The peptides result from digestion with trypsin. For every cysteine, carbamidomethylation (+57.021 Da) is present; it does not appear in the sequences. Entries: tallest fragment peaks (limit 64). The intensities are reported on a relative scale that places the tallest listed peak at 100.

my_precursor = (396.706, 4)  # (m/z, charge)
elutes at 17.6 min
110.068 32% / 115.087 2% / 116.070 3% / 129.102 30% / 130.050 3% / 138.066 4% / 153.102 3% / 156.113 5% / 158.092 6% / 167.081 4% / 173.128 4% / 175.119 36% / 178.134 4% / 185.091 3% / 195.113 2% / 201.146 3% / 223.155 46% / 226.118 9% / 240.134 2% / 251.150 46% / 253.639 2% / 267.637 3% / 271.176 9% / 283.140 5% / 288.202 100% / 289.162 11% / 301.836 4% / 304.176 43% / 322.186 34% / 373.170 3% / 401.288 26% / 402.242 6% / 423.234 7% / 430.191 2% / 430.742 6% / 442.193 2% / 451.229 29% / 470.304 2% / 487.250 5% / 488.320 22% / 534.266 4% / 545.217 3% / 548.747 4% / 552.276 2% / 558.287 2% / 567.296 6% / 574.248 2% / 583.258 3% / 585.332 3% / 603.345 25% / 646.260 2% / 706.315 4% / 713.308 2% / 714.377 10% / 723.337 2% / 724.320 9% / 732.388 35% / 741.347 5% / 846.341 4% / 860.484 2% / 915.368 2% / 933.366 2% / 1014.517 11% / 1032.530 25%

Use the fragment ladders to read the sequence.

A precursor at m/z 396.706 with charge 4+ means a neutral mass of 1582.795 Da.

The y ladder begins at 19.018 (water plus a proton) and is read from the C-terminus:
y1 175.119: +156.101 = R
y2 288.202: +113.083 = L/I
y3 401.288: +113.086 = L/I
y4 488.320: +87.032 = S
y5 603.345: +115.025 = D
y6 732.388: +129.043 = E
y7 860.484: +128.096 = K
y9 1032.530: +172.046 = a gap (could be D + G, in either order)
Intact peptide (MH+) less the final y ion: 551.27 = residues not identified by this step

b ions: N-terminus first, starting mass one proton (1.007):
b2 251.150: +250.143 = a gap (could be H + L/I, in either order)
b3 322.186: +71.036 = A
b4 451.229: +129.043 = E
b5 552.276: +101.047 = T
b7 724.320: +172.044 = a gap (could be D + G, in either order)

These singly charged ions give only part of the sequence: <gap 250.143>AET<gap 172.044>KEDSLLR. L stands for leucine or isoleucine, which have the same mass.

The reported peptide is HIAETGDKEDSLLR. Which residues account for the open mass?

- HI: calculated 250.143, observed 250.143
- GD: calculated 172.048, observed 172.044
The whole peptide comes to 1582.795 Da, against 1582.795 measured.

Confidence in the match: 99%
Peak identities:
y1-NH3	158.092
y1	175.119
y3++	201.146
a2	223.155
b4++	226.118
b2	251.150
b5-H2O++	267.637
y2-NH3	271.176
y2	288.202
b3-H2O	304.176
b3	322.186
internal-DKE	373.170
y3	401.288
a4	423.234
internal-GDKE	430.191
y7++	430.742
b4	451.229
y4-H2O	470.304
y4	488.320
b5-H2O	534.266
b10++	548.747
b5	552.276
y10-H2O++	558.287
y10++	567.296
b11-H2O++	583.258
y5-H2O	585.332
y5	603.345
b7-H2O	706.315
y6-H2O	714.377
b7	724.320
y6	732.388
y7	860.484
y9-H2O	1014.517
y9	1032.530